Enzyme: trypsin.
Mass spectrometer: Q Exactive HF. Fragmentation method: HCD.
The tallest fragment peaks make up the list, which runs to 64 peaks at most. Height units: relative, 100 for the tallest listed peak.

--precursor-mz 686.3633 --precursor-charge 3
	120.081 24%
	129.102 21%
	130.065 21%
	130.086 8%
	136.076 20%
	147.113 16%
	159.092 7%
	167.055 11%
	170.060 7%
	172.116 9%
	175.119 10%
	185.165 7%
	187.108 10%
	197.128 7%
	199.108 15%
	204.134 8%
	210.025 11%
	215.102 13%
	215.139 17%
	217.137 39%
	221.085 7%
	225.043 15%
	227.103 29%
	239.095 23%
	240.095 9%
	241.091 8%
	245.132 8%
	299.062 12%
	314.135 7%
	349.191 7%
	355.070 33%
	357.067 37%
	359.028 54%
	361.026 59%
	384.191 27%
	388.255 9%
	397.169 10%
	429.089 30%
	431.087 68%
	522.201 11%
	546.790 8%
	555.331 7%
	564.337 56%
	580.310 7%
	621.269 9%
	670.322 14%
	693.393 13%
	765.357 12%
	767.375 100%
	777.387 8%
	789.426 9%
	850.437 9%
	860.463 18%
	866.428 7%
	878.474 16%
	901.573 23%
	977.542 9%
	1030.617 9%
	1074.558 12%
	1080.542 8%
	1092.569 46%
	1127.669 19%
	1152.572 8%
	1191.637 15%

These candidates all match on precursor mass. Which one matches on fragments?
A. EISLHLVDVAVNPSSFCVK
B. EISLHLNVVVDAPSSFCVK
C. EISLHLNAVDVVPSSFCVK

C
Match counts for b and y ions: 7 for A, 7 for B and 13 for C.

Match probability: 99%
Annotation: {"120.081": "imm F", "129.102": "y1-H2O", "130.086": "y1-NH3", "147.113": "y1", "215.139": "a2", "349.191": "y3", "384.191": "y7(2+)", "522.201": "int PSSFC", "546.790": "b10(2+)", "580.310": "b5", "621.269": "int PSSFCV", "670.322": "y6", "693.393": "b6", "767.375": "y7", "789.426": "b7-H2O", "860.463": "b8-H2O", "878.474": "b8", "977.542": "b9", "1074.558": "b10-H2O", "1080.542": "y10", "1092.569": "b10", "1191.637": "b11"}